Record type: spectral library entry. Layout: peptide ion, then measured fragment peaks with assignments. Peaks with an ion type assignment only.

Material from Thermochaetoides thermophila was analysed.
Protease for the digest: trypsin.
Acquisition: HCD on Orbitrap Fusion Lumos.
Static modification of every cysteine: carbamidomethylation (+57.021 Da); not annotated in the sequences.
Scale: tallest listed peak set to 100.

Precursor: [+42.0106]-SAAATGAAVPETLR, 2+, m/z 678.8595
183.076 30 b(2)-H2O
200.103 2 GAA internal
201.087 22 b(2)
212.103 2 ATG-H2O internal
214.119 2 AAA internal
230.114 2 ATG internal
244.129 12 a(3)
254.114 3 b(3)-H2O
272.124 78 b(3)
288.203 2 y(2)
301.151 4 AATG internal
328.151 2 PET internal
343.161 42 b(4)
372.224 2 y(3)-NH3
389.251 7 y(3)
426.199 10 b(5)-H2O
444.209 11 b(5)
483.220 31 b(6)-H2O
501.230 11 b(6)
534.295 7 y(11)-H2O²⁺
554.257 8 b(7)-H2O
569.815 2 y(12)-H2O²⁺
572.268 22 b(7)
598.320 9 y(5)-NH3
615.347 100 y(5)
625.294 6 b(8)-H2O
643.304 8 b(8)
669.853 6 parent-H2O²⁺
714.415 38 y(6)
724.363 2 b(9)-H2O
785.451 52 y(7)
856.489 30 y(8)
913.510 82 y(9)
996.547 3 y(10)-H2O
1014.558 70 y(10)
1067.584 13 y(11)-H2O
1085.594 24 y(11)
1138.618 2 y(12)-H2O
Assignment confidence: 0.99

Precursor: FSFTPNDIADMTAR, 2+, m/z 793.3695
207.112 9 a(2)
212.102 3 PN internal
217.096 3 b(2)-H2O
221.128 5 FT-CO internal
231.112 1 FT-H2O internal
235.107 9 b(2)
249.123 6 FT internal
318.144 3 SFT-H2O internal
327.129 4 PND internal
336.154 4 SFT internal
347.203 1 y(3)
364.165 12 b(3)-H2O
382.175 2 b(3)
428.178 1 TPND internal
438.201 1 y(8)-NH3²⁺
440.212 2 PNDI internal
465.211 3 b(4)-H2O
478.243 12 y(4)
483.223 5 b(4)
543.752 1 y(10)-NH3²⁺
552.260 15 y(10)²⁺
593.270 5 y(5)
602.784 4 y(11)²⁺
664.307 16 y(6)
667.314 3 y(12)-H2O²⁺
710.826 1 y(13)-H2O²⁺
777.391 13 y(7)
784.360 1 parent-H2O²⁺
892.418 9 y(8)
989.432 2 y(9)-NH3
1006.460 8 y(9)
1085.500 2 y(10)-H2O
1086.486 4 y(10)-NH3
1103.513 100 y(10)
1186.560 1 y(11)-H2O
1204.560 12 y(11)
1351.627 5 y(12)
1438.653 2 y(13)
Assignment confidence: 0.99

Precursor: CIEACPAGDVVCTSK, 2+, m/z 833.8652
232.075 2 AC internal
234.145 4 y(2)
243.134 2 IE internal
246.127 73 a(2)
274.122 30 b(2)
314.171 2 IEA internal
329.128 2 ACP internal
335.193 5 y(3)
341.145 8 PAGD internal
343.107 4 EAC-H2O internal
361.118 5 EAC internal
375.170 2 a(3)
385.154 3 b(3)-H2O
403.165 34 b(3)
440.214 6 PAGDV internal
446.207 2 a(4)
456.191 3 b(4)-H2O
474.202 18 b(4)
477.212 1 y(4)-H2O
495.223 21 y(4)
517.253 4 y(10)²⁺
539.283 5 PAGDVV internal
594.292 13 y(5)
597.268 4 y(11)²⁺
606.238 2 a(5)
634.232 3 b(5)
693.360 10 y(6)
808.387 4 y(7)
865.409 14 y(8)
936.445 8 y(9)
1015.488 5 y(10)-H2O
1033.498 100 y(10)
1175.518 2 y(11)-H2O
1176.504 3 y(11)-NH3
1193.528 27 y(11)
1264.565 21 y(12)
1375.597 5 y(13)-H2O
1393.608 21 y(13)
Assignment confidence: 0.99

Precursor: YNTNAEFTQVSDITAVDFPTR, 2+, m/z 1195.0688
186.087 6 NA internal
216.097 15 NT internal
230.113 4 TQ internal
278.113 19 b(2)
287.134 8 TNA internal
315.130 6 NAE internal
356.192 10 y(3)-NH3
361.149 5 b(3)-H2O
362.133 4 b(3)-NH3
373.219 34 y(3)
379.162 11 b(3)
401.178 9 NTNA internal
416.177 7 TNAE internal
475.194 3 b(4)-H2O
493.203 4 b(4)
520.287 100 y(4)
546.227 5 b(5)-H2O
547.217 8 b(5)-NH3
564.241 12 b(5)
635.313 30 y(5)
675.272 6 b(6)-H2O
693.279 6 b(6)
734.382 12 y(6)
805.419 17 y(7)
823.327 7 b(7)-NH3
840.352 5 b(7)
906.466 24 y(8)
1019.550 18 y(9)
1020.553 22 y(9) 13C
1134.577 13 y(10)
1135.580 14 y(10) 13C
1151.498 4 b(10)-NH3
1168.522 4 b(10)
1169.532 4 b(10) 13C
1221.609 58 y(11)
1222.612 85 y(11) 13C
1320.676 30 y(12)
1321.679 46 y(12) 13C
1430.714 6 y(13)-H2O
1431.721 10 y(13)-NH3
1432.714 14 y(13)-NH3 13C
1448.737 16 y(13)
1549.783 36 y(14)
1550.785 58 y(14) 13C
1696.847 12 y(15)
1825.895 6 y(16)
Assignment confidence: 0.99

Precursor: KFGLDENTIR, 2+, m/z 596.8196
201.123 4 LD-CO internal
229.118 5 LD internal
244.092 4 EN internal
258.160 5 b(2)-H2O
276.171 7 b(2)
288.203 4 y(2)
503.293 7 y(4)
587.813 4 parent-H2O²⁺
588.307 14 parent-NH3²⁺
632.335 17 y(5)
747.363 21 y(6)
860.443 9 y(7)
905.434 4 b(8)
917.468 100 y(8)
1064.536 88 y(9)
Assignment confidence: 0.99